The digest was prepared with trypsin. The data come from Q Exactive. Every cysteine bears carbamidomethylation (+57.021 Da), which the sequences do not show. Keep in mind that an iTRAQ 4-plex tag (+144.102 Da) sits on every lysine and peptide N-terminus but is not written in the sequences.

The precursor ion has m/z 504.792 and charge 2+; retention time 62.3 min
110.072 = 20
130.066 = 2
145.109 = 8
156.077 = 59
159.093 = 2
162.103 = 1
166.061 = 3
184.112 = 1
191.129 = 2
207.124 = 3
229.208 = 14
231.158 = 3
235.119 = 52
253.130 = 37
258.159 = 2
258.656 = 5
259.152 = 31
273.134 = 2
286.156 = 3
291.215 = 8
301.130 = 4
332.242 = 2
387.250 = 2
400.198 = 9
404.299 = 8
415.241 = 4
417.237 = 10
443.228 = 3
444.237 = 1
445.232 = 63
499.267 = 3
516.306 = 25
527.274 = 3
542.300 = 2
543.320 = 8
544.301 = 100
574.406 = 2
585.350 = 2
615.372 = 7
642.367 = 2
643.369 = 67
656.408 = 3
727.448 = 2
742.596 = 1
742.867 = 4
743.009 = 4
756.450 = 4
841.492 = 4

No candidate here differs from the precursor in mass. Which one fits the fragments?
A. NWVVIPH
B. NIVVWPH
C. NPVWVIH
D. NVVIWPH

A (NWVVIPH). For the b and y ions, the match counts are 7 for A, 4 for B, 2 for C and 4 for D.

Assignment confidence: 98%
Matched peaks: 110.072 = immonium H, 145.109 = cleaved tag, 156.077 = y1, 159.093 = immonium W, 231.158 = a1, 235.119 = y2-H2O, 253.130 = y2, 258.159 = int(WV-CO), 259.152 = b1, 286.156 = int(WV), 417.237 = a2, 445.232 = b2, 516.306 = a3, 527.274 = b3-NH3, 544.301 = b3, 615.372 = a4, 643.369 = b4, 756.450 = b5